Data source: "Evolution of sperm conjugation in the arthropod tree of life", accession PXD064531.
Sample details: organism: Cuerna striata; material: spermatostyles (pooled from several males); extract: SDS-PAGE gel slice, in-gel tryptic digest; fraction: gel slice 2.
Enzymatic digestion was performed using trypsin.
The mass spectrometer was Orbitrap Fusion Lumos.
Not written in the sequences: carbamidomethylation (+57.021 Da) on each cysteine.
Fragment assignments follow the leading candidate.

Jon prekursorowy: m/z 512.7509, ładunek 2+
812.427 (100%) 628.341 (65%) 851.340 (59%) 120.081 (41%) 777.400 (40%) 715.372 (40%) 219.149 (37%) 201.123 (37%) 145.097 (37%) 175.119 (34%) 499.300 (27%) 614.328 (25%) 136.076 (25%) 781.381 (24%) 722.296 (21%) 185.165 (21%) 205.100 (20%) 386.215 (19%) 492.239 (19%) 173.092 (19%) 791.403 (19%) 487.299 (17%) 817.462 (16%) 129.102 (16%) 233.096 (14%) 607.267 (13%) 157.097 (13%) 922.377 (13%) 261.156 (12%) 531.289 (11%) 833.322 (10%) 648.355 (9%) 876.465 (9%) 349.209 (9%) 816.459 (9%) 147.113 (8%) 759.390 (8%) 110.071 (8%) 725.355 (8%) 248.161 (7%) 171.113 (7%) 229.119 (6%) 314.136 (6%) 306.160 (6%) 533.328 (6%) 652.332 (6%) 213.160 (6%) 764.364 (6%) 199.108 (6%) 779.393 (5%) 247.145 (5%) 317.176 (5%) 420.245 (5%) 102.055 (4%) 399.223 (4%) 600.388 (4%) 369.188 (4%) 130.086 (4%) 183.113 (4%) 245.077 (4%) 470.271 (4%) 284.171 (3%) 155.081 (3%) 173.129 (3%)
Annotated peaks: 102.055 -> imm(E), 129.102 -> y1-18, 130.086 -> y1-17, 136.076 -> imm(Y), 147.113 -> y1, 261.156 -> y2, 652.332 -> y5, 781.381 -> y6
Interpretation: SGVEDYINK, 90%
Mods: none | Monoisotopic mass: 1023.4873 Da | Backbone bonds with an ion: 4 of 8 | Observed mass: 1023.487 Da
Probable second peptide in the scan: TAEDDWMR/2 at m/z 512.21, with 173.092 -> b2, 175.119 -> y1, 306.160 -> y2, 492.239 -> y3, 607.267 -> y4, 722.296 -> y5, 851.340 -> y6, 922.377 -> y7